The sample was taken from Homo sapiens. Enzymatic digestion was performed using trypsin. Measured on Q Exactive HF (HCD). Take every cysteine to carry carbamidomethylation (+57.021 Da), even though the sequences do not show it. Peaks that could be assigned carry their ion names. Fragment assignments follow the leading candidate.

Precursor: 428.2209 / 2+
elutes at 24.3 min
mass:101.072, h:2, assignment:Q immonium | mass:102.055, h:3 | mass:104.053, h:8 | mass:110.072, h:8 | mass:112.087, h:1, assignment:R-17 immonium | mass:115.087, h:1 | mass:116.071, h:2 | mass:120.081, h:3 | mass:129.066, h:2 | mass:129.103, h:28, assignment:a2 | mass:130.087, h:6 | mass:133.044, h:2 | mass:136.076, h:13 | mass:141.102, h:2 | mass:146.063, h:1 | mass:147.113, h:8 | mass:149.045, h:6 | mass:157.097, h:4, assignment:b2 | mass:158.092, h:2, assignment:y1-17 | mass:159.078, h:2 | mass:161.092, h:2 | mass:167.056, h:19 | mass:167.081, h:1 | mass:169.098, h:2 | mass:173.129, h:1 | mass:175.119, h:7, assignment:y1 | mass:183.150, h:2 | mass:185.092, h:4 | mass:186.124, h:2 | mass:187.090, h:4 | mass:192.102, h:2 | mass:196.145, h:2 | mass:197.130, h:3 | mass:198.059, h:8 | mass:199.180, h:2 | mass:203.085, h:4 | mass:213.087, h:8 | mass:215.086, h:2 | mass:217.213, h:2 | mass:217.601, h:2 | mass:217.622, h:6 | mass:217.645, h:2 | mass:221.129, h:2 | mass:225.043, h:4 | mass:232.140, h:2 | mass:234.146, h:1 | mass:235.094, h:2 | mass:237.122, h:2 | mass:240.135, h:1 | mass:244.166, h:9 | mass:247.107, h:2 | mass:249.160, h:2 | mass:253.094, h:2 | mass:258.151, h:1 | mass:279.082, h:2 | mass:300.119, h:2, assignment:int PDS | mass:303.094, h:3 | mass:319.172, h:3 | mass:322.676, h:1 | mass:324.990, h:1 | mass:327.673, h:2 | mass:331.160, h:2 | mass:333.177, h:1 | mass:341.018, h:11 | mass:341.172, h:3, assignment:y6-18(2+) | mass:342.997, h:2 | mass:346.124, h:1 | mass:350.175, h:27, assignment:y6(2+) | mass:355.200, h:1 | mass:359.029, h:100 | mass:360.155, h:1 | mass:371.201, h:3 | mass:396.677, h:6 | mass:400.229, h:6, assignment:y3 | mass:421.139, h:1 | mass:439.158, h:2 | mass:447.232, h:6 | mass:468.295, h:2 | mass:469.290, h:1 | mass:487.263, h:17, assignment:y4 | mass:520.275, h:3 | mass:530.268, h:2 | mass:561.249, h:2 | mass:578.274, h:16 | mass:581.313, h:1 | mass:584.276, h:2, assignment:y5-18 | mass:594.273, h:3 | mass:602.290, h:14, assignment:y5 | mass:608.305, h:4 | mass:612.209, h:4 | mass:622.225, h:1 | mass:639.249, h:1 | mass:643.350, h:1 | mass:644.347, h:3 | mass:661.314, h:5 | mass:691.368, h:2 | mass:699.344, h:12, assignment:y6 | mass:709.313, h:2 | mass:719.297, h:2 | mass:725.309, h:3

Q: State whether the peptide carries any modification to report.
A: No reportable modification.

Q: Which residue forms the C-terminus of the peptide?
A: Arginine, i.e. R.

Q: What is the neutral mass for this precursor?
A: The value is 854.427 Da, the product of (m/z − 1.00728) and 2.

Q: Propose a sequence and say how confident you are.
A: GVPDSPQR
Probability correct: 98%
Not ruled out: none in contention
Probably mixed in: MM(+15.99)MQSGR (2+, m/z 428.68): y2 232.140, b2 279.082, y3 319.172, y4 447.232, y5 578.274, y6 725.309